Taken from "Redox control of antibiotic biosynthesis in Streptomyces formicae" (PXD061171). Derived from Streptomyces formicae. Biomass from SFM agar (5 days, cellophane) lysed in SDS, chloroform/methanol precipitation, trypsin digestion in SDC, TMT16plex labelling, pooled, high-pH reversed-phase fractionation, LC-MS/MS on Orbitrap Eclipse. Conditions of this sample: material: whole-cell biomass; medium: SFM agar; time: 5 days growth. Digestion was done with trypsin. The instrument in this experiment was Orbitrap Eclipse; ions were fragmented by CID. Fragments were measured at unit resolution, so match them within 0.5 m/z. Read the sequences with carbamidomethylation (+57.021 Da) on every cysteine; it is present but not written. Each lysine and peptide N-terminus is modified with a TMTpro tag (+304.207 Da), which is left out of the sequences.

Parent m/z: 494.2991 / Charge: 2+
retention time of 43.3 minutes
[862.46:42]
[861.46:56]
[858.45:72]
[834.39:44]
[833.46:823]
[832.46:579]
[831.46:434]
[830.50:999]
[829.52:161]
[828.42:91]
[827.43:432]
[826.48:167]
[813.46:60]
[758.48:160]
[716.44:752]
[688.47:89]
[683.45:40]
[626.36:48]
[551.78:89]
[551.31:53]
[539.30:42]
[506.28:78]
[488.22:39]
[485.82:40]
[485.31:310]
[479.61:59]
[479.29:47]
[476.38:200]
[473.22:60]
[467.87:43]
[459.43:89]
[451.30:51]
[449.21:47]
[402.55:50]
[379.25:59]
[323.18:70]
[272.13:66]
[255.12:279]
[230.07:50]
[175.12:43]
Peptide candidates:
1) GSGPLPR: 0.99
Mods: only the fixed ones; Molecular formula: C37[13C]7H75N11[15N]2O12; Monoisotopic mass: 986.5834 Da; Bonds covered: 5 of 6; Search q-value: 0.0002; Precursor neutral mass: 986.584 Da
Fragment ions:
175.12 → y(1)
272.13 → y(2)
539.30 → y(5)
626.36 → y(6)
449.21 → b(2)
506.28 → b(3)
716.44 → b(5)
813.46 → b(6)
255.12 → y(2)-NH3
488.22 → b(3)-H2O
688.47 → a(5)
485.31 → parent-H2O++